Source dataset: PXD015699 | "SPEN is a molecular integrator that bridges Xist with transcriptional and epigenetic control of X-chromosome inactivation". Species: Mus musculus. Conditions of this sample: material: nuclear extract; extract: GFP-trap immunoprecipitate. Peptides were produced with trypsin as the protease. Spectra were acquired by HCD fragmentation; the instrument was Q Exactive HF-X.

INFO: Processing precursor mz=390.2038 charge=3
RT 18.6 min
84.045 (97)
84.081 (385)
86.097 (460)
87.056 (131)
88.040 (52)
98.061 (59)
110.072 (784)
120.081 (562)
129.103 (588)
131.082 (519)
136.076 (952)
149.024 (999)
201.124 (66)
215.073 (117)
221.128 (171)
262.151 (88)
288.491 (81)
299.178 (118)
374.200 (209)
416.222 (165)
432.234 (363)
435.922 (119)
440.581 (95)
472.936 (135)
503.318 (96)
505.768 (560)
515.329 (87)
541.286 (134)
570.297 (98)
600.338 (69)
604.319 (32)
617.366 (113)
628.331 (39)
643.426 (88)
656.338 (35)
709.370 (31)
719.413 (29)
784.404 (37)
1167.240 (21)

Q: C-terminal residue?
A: Arginine, R.

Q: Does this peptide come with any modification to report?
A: No.

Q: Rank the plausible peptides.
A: SAFHRGPPGSR, probability 99%

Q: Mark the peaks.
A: 110.072 = immonium H | 120.081 = immonium F | 131.082 = a2 | 262.151 = y2 | 288.491 = y8+++ | 416.222 = y4 | 432.234 = y8++ | 505.768 = y9++ | 541.286 = y10++ | 570.297 = y6 | 709.370 = y7-NH3